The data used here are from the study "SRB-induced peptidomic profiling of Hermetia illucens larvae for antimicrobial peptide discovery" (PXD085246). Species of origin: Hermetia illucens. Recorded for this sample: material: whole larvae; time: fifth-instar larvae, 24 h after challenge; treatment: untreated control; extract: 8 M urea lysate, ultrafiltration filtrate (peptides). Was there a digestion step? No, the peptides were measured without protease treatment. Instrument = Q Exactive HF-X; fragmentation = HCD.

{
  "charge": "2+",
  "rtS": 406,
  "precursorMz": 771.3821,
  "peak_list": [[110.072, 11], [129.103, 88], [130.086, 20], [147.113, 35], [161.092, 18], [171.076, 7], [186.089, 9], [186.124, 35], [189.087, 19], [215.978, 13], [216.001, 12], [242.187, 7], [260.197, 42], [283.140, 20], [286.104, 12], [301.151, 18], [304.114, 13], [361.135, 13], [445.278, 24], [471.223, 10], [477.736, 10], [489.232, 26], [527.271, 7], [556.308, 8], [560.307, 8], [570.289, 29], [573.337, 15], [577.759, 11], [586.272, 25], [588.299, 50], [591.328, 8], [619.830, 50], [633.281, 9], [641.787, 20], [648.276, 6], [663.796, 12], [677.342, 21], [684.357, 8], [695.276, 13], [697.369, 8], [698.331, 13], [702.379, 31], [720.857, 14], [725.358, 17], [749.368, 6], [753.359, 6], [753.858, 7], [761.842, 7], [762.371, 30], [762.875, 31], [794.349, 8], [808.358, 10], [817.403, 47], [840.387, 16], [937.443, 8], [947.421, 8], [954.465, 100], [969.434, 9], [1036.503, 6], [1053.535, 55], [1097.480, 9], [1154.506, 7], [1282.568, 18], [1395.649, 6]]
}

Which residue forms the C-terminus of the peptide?
The residue is lysine (K).

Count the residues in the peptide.
Its length is 14 residues.

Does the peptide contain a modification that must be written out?
Negative.

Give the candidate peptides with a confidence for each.
TSDGKVHDEQGQLK (0.99)

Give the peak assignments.
954.47  y8
129.10  y1-H2O
1053.54  y9
588.30  b6
619.83  y11++
817.40  y7
260.20  y2
147.11  y1
186.12  int. GK
762.88  parent-NH3++
702.38  y6
762.37  parent-H2O++
570.29  b6-H2O
489.23  b5
445.28  y4
677.34  y12++
641.79  b12++
130.09  y1-NH3
189.09  b2
161.09  a2
1282.57  b12
301.15  int. DGK
725.36  b7
840.39  b8
573.34  y5
720.86  y13++
361.14  b4
698.33  b13++
304.11  b3
286.10  b3-H2O
110.07  immonium H
577.76  b11++
471.22  b5-H2O
477.74  y8++
186.09  int. QG
1097.48  b10
633.28  b12-NH3++
969.43  b9
937.44  y8-NH3
560.31  a6
556.31  y5-NH3
1154.51  b11
242.19  y2-H2O
527.27  y9++
171.08  b2-H2O
1036.50  y9-NH3
1395.65  b13

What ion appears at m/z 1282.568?
The peak at m/z 1282.568 belongs to b12, i.e. the first 12 residues (TSDGKVHDEQGQ), charge 1+.

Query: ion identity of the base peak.
m/z 954.465 is assigned as y8, that is, the last 8 residues (HDEQGQLK), charge 1+.

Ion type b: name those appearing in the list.
b2, b3, b4, b5, b6, b7, b8, b9, b10, b11, b12 and b13.

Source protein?
Uncharacterized protein (HERILL_LOCUS6160, A0A7R8UMF6), residues 46 to 59.